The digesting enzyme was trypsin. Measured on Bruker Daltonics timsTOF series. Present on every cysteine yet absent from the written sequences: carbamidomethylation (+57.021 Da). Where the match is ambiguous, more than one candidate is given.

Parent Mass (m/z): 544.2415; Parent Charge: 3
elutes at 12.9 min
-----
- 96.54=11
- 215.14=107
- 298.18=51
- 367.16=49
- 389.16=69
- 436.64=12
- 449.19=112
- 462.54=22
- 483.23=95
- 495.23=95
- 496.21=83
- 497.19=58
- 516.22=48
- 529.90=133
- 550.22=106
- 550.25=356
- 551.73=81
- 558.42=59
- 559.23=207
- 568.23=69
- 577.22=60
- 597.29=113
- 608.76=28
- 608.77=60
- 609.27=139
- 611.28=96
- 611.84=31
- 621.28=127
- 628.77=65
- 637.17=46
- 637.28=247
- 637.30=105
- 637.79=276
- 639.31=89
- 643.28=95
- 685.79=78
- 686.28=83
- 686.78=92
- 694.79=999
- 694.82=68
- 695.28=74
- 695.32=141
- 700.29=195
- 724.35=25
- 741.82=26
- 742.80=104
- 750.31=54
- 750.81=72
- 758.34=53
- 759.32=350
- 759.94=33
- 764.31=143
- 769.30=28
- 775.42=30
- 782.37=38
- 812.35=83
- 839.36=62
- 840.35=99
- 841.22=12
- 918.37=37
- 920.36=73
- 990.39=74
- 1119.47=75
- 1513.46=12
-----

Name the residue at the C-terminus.
That is arginine (R).

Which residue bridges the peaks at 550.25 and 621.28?
The spacing of 71.03 matches alanine (A), whose residue mass is 71.04.

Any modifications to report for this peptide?
No, none.

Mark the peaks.
215.14 [a2]; 449.19 [y4]; 497.19 [QACH internal]; 550.22 [y10-H2O++]; 550.25 [y5]; 559.23 [y10++]; 608.77 [y11++]; 611.28 [b12-H2O++]; 621.28 [y6]; 628.77 [y12-NH3++]; 637.28 [y12++]; 685.79 [y13-H2O++]; 686.28 [y13-NH3++]; 694.79 [y13++]; 700.29 [b13++]; 750.31 [y14-H2O++]; 750.81 [y14-NH3++]; 758.34 [y7]; 759.32 [y14++]; 918.37 [y8]

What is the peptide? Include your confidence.
- LEDGVQACHATGCGR [secure, 99%]